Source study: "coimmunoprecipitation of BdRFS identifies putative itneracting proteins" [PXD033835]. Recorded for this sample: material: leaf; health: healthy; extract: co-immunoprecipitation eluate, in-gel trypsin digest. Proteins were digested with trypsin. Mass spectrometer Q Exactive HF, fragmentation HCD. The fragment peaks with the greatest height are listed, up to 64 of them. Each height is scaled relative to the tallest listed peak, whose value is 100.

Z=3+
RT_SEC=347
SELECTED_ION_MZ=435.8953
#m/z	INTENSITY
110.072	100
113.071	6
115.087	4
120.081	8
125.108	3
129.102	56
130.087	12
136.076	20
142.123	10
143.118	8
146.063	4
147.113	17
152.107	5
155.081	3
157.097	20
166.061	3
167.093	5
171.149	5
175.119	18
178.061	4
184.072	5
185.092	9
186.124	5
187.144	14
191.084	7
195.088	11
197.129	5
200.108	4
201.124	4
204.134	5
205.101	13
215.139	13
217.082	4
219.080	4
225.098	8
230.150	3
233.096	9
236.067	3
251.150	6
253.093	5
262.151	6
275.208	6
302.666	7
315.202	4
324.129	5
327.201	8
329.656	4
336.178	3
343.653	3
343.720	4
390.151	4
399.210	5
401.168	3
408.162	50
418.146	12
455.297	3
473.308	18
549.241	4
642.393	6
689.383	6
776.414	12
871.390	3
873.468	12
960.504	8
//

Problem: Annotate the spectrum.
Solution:
mz,ion
129.102,y_1-18
130.087,y_1-17
147.113,y_1
187.144,a_2
197.129,b_2-18
215.139,b_2
275.208,y_2
455.297,y_4-18
473.308,y_4
689.383,y_6
776.414,y_7
873.468,y_8
960.504,y_9

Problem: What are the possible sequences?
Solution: LTMSPSSEPTKK (99%)

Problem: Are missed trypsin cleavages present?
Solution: 1 in total, after K11.